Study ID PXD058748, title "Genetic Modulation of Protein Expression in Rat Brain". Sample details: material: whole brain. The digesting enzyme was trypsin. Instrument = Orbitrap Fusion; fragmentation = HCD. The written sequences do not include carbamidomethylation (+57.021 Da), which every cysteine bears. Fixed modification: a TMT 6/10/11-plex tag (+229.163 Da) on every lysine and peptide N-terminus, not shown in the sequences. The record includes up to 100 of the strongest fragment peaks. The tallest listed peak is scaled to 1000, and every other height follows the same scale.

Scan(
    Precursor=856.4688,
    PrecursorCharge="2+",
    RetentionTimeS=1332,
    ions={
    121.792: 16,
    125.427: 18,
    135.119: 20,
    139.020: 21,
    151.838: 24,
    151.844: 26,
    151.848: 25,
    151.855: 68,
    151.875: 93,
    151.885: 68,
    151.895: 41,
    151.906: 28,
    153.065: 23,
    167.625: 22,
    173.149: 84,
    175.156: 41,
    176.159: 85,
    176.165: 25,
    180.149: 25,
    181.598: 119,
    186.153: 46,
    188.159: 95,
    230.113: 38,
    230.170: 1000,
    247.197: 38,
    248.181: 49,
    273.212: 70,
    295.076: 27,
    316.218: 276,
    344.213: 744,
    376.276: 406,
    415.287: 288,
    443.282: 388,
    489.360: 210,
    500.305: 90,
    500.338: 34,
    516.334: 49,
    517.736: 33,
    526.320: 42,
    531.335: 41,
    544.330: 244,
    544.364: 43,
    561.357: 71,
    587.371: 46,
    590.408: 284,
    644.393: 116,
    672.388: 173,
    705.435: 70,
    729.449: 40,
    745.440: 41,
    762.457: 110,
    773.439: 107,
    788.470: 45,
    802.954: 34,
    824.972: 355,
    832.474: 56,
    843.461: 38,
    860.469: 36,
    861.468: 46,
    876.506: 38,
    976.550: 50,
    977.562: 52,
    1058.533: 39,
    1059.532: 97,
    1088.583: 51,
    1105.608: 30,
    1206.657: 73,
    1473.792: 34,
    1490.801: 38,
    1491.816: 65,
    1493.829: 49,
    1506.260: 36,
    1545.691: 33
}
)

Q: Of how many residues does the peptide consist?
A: Its length is 11 residues.

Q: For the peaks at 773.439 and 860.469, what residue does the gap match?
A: They sit 87.030 apart, and that matches serine (S) (residue mass 87.032).

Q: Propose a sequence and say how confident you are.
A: NVTQTSM[Oxidation]DTLK
P(correct): 99%

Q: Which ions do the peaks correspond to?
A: 230.113 TQ internal, 230.170 whole tag, 316.218 a1, 344.213 b1, 376.276 y1, 415.287 a2, 443.282 b2, 489.360 y2, 516.334 a3, 526.320 b3-18, 544.330 b3, 590.408 y3, 644.393 a4, 672.388 b4, 705.435 y4, 745.440 a5, 773.439 b5, 788.470 y5-64, 832.474 a6, 860.469 b6, 976.550 y7-64, 1058.533 b8-64

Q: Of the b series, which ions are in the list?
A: b1, b2, b3, b4, b5 and b6.

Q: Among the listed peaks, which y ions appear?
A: y1, y2, y3 and y4.